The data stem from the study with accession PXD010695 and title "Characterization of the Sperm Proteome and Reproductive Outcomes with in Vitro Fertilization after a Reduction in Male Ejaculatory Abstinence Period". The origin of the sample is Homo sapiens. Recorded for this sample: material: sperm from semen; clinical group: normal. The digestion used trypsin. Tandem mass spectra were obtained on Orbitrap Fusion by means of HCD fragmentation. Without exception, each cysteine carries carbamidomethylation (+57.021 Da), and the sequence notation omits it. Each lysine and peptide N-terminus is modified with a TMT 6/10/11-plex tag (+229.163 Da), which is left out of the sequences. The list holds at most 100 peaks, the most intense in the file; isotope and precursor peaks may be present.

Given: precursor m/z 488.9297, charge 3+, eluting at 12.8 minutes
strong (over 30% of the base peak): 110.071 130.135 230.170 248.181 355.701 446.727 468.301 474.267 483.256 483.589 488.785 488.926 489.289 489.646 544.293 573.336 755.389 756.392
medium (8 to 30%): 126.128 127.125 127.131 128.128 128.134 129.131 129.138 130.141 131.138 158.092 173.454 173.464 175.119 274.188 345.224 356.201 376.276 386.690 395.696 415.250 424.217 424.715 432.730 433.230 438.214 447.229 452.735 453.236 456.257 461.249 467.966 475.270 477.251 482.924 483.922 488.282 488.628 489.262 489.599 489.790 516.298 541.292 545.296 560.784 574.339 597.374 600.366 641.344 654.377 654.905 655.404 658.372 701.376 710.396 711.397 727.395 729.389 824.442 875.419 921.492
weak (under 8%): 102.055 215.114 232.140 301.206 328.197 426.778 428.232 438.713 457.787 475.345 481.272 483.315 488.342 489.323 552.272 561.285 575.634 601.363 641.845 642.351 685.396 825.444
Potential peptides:
1. ANEPNHVELGR (prob. 0.99)
Modifications: only the fixed ones | Bonds covered: 10 of 10 | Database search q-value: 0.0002 | Source protein: Vacuolar protein sorting-associated protein 18 homolog (VPS18, Q9P253) | Location: 84-94 | Taxon: Homo sapiens | Precursor neutral mass: 1463.767 Da
Explained peaks: y1 175.119 | y2 232.140 | y3 345.224 | y4 474.267 | y5 573.336 | y6 710.396 | y6²⁺ 355.701 | y7 824.442 | y8 921.492 | y8²⁺ 461.249 | b1 301.206 | b2 415.250 | b3 544.293 | b4 641.344 | b5 755.389 | b6²⁺ 446.727 | b8²⁺ 560.784 | y1-NH3 158.092 | y2-NH3 215.114 | y3-NH3 328.197 | y4-H2O 456.257 | y8-NH3²⁺ 452.735 | b6-NH3 875.419 | b6-NH3²⁺ 438.214 | b8-NH3²⁺ 552.272 | a3 516.298 | a5 727.395 | prec-H2O³⁺ 482.924 | prec-NH3³⁺ 483.256 | immonium E 102.055 | immonium H 110.071 | whole tag 230.170 | reporter 126.128 | reporter 127.125 | reporter 127.131 | reporter 128.128 | reporter 128.134 | reporter 129.131 | reporter 129.138 | reporter 130.135 | reporter 130.141 | reporter 131.138 | y6²⁺ iso1 356.201 | b6-NH3²⁺ iso1 438.713 | b6²⁺ iso1 447.229 | y8-NH3²⁺ iso1 453.236 | y4 iso1 475.270 | prec-NH3³⁺ iso1 483.589 | prec-NH3³⁺ iso2 483.922 | b3 iso1 545.296 | b8²⁺ iso1 561.285 | y5 iso1 574.339 | b4 iso1 642.351 | y6 iso1 711.397 | b5 iso1 756.392 | y7 iso1 825.444